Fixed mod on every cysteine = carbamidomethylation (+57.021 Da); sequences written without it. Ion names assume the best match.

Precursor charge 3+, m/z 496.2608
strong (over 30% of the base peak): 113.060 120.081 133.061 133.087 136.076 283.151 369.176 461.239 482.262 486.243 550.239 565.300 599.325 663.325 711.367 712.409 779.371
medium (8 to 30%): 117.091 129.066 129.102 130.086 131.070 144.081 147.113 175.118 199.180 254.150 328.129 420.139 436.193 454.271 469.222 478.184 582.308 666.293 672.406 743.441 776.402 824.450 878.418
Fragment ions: y(1) = 175.118 | y(3) = 436.193 | y(4) = 550.239 | y(5) = 663.325 | y(6) = 776.402 | b(3) = 254.150 | b(4) = 369.176 | b(5) = 482.262 | b(7) = 711.367 | b(8) = 824.450 | y(4)-CH4SO = 486.243 | y(5)-CH4SO = 599.325 | y(6)-CH4SO = 712.409 | b(6)-H2O = 565.300
Match: PGVDLTQLLNNM(+15.99)R [confident]
Modifications: oxidation on M12
Calculated mass: 1485.7610 Da
Bond coverage: 8 of 12
Organism: Homo sapiens
Cleavage: one end was not made by the enzyme
Order not shown by the fragments: P1-V3, T6-Q7, N11-M12

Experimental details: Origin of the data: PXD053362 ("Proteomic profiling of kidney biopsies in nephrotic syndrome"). The sample was obtained from Homo sapiens. Kidney biopsies from children and adults with idiopathic nephrotic syndrome, classified as minimal change disease or focal segmental glomerulosclerosis across three age groups, were laser-microdissected into glomeruli and tubulointerstitium and analysed by label-free proteomics. The aim was to find proteomic patterns related to histological pattern and age. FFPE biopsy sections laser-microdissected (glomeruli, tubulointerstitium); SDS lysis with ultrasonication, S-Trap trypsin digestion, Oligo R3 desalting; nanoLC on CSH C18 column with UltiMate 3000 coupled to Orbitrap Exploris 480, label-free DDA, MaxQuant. The sample: material: laser-microdissected kidney biopsy tissue (FFPE); clinical group: idiopathic nephrotic syndrome. Proteolytic enzyme: trypsin. MS/MS on Orbitrap Exploris 480, fragmentation by HCD.